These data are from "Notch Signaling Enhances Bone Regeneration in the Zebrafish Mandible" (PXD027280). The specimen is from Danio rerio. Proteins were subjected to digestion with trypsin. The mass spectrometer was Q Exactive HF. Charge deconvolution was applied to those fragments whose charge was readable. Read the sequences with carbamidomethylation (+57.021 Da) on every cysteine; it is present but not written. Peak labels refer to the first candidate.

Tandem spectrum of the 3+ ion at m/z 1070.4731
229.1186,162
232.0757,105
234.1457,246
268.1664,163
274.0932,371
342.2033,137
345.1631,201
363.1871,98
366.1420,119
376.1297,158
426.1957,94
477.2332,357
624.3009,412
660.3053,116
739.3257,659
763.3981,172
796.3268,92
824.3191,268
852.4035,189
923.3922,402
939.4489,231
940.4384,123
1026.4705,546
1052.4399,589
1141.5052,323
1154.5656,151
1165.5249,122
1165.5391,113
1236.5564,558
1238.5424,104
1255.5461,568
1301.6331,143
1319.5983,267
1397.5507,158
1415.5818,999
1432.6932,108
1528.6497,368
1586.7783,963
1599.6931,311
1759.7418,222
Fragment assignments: 234.1457: y2, 363.1871: y3, 477.2332: y4, 624.3009: y5, 739.3257: y6, 852.4035: y7, 939.4489: y8, 1026.4705: y9, 1141.5052: y10, 1255.5461: y11, 1415.5818: y12, 1528.6497: y13, 1599.6931: y14, 1759.7418: y15, 376.1297: b3, 824.3191: b7, 923.3922: b8, 1052.4399: b9, 1165.5249: b10, 1236.5564: b11, 1397.5507: y12-18, 1319.5983: b12-18, 1432.6932: b13-18, 796.3268: a7, 229.1186: internal-VE, 232.0757: internal-CA, 342.2033: internal-LVE
Candidate: CSQYDGLVELATICALCNDSSLDFNESK
Posterior probability: 99%
Modified residues: only the fixed ones; Formula: C133H209N35O51S3; Precursor mass error: -0.8 ppm; Share of listed intensity explained: 75%; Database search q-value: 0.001; Source protein: Calcium-transporting ATPase (atp2a2a, A0A8M2BEU8); Protein positions: 404-431; Observed mass: 3208.397 Da